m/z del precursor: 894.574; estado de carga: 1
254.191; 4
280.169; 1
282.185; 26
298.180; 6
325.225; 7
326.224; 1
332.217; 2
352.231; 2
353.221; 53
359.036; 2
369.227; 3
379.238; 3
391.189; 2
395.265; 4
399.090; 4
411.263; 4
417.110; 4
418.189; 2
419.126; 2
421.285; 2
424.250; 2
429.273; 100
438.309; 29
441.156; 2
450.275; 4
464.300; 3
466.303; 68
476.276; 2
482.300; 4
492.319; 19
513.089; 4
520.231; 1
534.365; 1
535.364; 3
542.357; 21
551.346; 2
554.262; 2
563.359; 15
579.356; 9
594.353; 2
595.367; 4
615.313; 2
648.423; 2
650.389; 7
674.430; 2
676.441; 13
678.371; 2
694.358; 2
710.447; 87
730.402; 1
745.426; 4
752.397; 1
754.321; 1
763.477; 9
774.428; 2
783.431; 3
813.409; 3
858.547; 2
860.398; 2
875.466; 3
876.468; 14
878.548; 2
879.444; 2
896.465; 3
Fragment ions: 332.217 is y3 +ISI | 429.273 is y4 +P | 542.357 is y5 +L | 710.447 is y7 +PA | 282.185 is b3 +ALP | 353.221 is b4 +A | 466.303 is b5 +L | 563.359 is b6 +P | 676.441 is b7 +I | 763.477 is b8 +S | 411.263 is y4-H2O | 254.191 is a3 | 325.225 is a4 | 438.309 is a5 | 535.364 is a6 | 280.169 is int PIS-H2O | 298.180 is int PIS | 379.238 is int PALP | 395.265 is int LPAL | 492.319 is int PALPI | 579.356 is int PALPIS | 326.224 is a4 13C
Matches: {"ALPALPISI": "very high, 99%"}
Modified residues: none
Monoisotopic mass: 893.5586 Da
Cleavages seen: 7 of 8

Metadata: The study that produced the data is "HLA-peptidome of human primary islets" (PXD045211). The sample is from Homo sapiens. Recorded for this sample: material: pancreatic islets; clinical group: non-diabetic donor; treatment: none (untreated); extract: HLA class I-bound peptides (W6/32 immunoprecipitation). Peptides analyzed as is, no protease digest. What were the spectra measured on? timsTOF SCP.